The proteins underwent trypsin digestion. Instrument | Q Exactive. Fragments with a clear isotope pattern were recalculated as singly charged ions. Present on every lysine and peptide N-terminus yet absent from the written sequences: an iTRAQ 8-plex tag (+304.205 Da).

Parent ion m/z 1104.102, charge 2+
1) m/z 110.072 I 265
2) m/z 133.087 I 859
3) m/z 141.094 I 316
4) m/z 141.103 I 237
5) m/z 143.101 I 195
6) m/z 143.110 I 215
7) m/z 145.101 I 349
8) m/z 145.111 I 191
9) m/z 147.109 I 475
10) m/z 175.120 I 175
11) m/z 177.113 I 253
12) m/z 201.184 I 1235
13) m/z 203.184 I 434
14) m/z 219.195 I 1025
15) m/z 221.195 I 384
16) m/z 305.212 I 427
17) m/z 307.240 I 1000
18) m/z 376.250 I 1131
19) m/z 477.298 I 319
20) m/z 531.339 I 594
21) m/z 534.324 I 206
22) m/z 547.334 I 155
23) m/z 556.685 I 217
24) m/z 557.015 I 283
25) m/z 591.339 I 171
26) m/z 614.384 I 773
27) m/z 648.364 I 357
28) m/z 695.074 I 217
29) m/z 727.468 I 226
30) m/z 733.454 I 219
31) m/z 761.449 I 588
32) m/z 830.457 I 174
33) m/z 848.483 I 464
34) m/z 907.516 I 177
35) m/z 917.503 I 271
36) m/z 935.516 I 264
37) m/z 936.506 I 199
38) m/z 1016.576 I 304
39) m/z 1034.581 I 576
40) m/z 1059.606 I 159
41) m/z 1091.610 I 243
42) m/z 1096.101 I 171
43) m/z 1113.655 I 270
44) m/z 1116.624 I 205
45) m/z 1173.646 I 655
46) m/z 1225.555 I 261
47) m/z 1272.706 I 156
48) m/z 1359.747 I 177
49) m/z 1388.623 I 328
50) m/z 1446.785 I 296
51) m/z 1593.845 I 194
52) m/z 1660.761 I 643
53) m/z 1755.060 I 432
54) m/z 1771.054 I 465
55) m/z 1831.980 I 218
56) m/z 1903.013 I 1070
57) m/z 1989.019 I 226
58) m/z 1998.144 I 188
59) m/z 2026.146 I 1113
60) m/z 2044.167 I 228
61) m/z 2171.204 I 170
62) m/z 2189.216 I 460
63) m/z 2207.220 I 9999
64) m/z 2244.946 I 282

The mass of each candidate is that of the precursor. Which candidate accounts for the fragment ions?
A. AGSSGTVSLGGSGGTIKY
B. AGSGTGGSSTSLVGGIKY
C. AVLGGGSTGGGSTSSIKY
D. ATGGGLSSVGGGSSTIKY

Select D (ATGGGLSSVGGGSSTIKY). The b and y ions that match come to 6 for A, 6 for B, 6 for C and 21 for D.

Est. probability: 99%
Peaks accounted for: 614.38 -> y2; 727.47 -> y3; 1059.61 -> y7; 1116.62 -> y8; 1173.65 -> y9; 1272.71 -> y10; 1359.75 -> y11; 1446.79 -> y12; 1831.98 -> y17; 376.25 -> b1; 477.30 -> b2; 534.32 -> b3; 591.34 -> b4; 648.36 -> b5; 761.45 -> b6; 848.48 -> b7; 935.52 -> b8; 1034.58 -> b9; 1091.61 -> b10; 1593.85 -> b16; 2026.15 -> b17; 917.50 -> b8-H2O; 1016.58 -> b9-H2O; 733.45 -> a6; 907.52 -> a8; 1998.14 -> a17; 2207.22 -> parent; 305.21 -> tag ion